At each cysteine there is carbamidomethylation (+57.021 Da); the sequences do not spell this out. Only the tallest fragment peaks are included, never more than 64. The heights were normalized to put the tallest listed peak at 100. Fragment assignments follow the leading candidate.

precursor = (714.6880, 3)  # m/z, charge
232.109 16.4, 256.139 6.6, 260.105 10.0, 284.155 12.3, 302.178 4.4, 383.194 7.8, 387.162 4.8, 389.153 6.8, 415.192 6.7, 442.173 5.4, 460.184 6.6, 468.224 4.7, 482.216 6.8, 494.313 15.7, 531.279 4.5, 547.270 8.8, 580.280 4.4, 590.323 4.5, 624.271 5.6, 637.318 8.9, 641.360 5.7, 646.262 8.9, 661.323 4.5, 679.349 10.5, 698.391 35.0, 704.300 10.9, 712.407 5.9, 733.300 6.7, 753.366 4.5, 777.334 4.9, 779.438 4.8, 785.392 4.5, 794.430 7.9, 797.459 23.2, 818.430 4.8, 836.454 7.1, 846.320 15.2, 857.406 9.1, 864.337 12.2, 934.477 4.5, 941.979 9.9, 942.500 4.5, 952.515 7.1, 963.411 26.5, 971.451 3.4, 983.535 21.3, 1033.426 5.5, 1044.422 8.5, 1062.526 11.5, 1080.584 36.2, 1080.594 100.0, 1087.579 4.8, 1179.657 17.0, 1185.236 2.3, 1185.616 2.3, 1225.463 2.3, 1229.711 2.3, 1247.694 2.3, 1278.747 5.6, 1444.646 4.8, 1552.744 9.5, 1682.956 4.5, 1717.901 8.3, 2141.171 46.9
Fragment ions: 494.31 is y4; 641.36 is y5; 698.39 is y6; 797.46 is y7; 983.54 is y8; 1080.59 is y9; 1179.66 is y10; 590.32 is y10^2; 1278.75 is y11; 941.98 is y16^2; 260.11 is b2; 389.15 is b3; 460.18 is b4; 646.26 is b5; 733.30 is b6; 864.34 is b7; 963.41 is b8; 1444.65 is b12; 442.17 is b4-18; 846.32 is b7-18; 232.11 is a2; 387.16 is internal-EAW
ID: CVEAWSMVVPWVGFPLHK (99%)
Modified residues: only the fixed ones
Formula: C102H148N24O23S2
Monoisotopic mass: 2141.0591 Da
Mass error: -7.9 ppm
Explained intensity: 53%
Bonds covered: 13 of 17
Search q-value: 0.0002
Measured neutral mass: 2141.042 Da
Order not shown by the fragments: C1-V2, P15-K18

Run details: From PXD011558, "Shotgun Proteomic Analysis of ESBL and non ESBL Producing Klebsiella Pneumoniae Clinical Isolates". The sample was obtained from Klebsiella pneumoniae subsp. pneumoniae KP5-1. Proteins were digested with trypsin. Which instrument? TripleTOF 5600.